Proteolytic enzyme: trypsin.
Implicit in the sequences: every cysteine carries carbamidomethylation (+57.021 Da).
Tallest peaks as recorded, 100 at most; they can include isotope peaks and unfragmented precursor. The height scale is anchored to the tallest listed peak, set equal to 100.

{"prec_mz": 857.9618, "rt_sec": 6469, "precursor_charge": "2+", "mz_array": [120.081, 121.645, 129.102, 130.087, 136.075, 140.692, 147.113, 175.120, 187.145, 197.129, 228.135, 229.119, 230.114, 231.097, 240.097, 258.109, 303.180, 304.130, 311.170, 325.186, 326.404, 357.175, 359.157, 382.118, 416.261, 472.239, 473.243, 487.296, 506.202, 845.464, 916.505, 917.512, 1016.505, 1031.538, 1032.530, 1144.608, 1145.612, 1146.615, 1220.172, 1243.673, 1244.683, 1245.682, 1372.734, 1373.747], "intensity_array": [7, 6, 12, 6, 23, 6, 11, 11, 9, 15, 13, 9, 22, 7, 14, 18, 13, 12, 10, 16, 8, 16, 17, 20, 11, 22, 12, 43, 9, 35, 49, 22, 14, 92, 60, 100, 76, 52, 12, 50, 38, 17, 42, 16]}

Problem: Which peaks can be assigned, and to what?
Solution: 175.120: y1; 303.180: y2; 416.261: y3; 487.296: y4; 845.464: y7; 916.505: y8; 1031.538: y9; 1144.608: y10; 1243.673: y11; 1372.734: y12; 472.239: b4; 197.129: b2-H2O; 325.186: b3-H2O; 187.145: a2; 229.119: internal EV; 230.114: internal TQ; 240.097: internal QE-H2O; 258.109: internal QE; 357.175: internal QEV; 359.157: internal TQE; 473.243: b4 isotope; 917.512: y8 isotope; 1145.612: y10 isotope; 1146.615: y10 2nd isotope; 1244.683: y11 isotope; 1245.682: y11 2nd isotope; 1373.747: y12 isotope

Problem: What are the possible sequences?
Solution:
#1 LTQEVIDANMLAIQR (99%)

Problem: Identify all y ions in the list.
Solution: y1, y2, y3, y4, y7, y8, y9, y10, y11 and y12.

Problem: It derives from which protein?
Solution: Pyruvate ferredoxin oxidoreductase (porC, A0AB36S2Q1, Helicobacter pylori), residues 166 to 180 (other genes whose proteins hold it: 6).

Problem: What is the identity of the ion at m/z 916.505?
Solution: m/z 916.505 is labelled y8, which refers to the last 8 residues (ANMLAIQR), charge 1+.